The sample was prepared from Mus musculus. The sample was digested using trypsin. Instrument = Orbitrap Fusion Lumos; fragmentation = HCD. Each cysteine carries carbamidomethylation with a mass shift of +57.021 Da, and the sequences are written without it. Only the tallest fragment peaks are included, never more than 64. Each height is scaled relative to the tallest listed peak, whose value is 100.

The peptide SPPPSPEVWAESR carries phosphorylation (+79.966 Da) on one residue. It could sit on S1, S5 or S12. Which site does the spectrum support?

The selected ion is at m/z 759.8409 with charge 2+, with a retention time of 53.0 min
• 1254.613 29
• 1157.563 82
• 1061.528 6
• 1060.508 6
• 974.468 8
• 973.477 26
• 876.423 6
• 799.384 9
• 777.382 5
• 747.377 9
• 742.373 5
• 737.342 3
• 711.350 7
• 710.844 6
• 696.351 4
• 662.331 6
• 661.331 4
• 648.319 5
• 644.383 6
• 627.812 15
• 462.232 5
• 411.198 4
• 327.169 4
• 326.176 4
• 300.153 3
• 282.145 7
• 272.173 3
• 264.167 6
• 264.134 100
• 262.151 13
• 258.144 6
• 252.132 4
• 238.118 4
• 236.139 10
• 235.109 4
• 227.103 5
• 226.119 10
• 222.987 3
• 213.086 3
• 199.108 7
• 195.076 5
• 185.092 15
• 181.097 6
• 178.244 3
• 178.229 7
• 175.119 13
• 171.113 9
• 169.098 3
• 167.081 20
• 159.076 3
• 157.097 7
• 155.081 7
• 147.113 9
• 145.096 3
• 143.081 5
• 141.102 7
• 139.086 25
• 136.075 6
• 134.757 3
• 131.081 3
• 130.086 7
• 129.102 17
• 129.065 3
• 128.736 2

The site that agrees with y11++ at 627.812, y10 at 1157.563 and y11 at 1254.613 is S1 and not S5. S1 accounts for y8 at 973.477, y10 at 1157.563 and y11 at 1254.613, which S12 cannot do. S1 is the modified position, so the peptide reads S[Phospho]PPPSPEVWAESR.

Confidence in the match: very high, 99%
Peak annotations:
  264.134 b3-H3PO4
  1157.563 y10
  1254.613 y11
  973.477 y8
  167.081 b2-H3PO4
  185.092 int PS
  627.812 y11++
  175.119 y1
  262.151 y2
  747.377 y6
  199.108 int PE-CO
  157.097 int PS-CO
  282.145 int PPS
  711.350 parent-H3PO4++ iso1
  1060.508 y9
  710.844 parent-H3PO4++
  876.423 y7
  227.103 int PE
  462.232 y4